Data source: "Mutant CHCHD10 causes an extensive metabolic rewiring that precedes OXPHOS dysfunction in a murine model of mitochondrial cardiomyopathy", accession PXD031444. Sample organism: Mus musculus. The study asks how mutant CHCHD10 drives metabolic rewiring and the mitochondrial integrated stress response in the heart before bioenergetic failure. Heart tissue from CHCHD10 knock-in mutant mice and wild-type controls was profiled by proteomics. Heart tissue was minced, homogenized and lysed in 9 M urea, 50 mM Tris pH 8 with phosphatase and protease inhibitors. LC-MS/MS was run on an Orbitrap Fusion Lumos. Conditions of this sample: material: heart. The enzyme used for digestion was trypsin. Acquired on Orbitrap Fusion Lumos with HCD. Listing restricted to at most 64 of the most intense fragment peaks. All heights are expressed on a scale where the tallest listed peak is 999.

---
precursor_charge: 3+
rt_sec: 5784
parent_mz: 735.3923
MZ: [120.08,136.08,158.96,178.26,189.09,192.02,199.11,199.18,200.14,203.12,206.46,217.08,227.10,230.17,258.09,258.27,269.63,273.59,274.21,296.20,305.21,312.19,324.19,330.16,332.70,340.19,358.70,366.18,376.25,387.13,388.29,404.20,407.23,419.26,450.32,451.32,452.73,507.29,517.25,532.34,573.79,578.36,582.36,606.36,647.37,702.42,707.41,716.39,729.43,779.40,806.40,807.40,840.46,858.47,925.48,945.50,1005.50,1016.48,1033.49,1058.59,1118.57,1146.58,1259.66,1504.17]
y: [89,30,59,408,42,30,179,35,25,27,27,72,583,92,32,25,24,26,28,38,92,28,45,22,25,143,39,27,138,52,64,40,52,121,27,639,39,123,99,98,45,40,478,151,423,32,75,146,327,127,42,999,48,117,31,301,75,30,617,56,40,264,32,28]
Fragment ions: 451.32: y(1), 582.36: y(2), 729.43: y(3), 858.47: y(4), 945.50: y(5), 1058.59: y(6), 779.40: y(10)++, 419.26: b(1), 532.34: b(2), 647.37: b(3), 807.40: b(4), 1033.49: b(6), 1146.58: b(7), 1259.66: b(8), 840.46: y(4)-H2O, 1005.50: a(6), 189.09: int(SE-CO), 199.11: int(PE-CO), 217.08: int(SE), 227.10: int(PE), 258.09: int(C(cam)P), 330.16: int(ISE), 340.19: int(PEL), 387.13: int(C(cam)PE), 120.08: imm(F), 305.21: whole tag
Candidate: (tmtpro)-NLDC(cam)PELISEFMK(tmtpro) (0.99)
Modifications: a TMTpro tag on the N-terminus, carbamidomethylation on C4 and a TMTpro tag on K13
Molecular formula: C85[13C]14H160N18[15N]4O29S2
Theoretical neutral mass: 2203.1514 Da
Intensity explained: 73%
Backbone bonds with an ion: 11 of 12
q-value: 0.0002
Residues the ladder does not order: P5-E6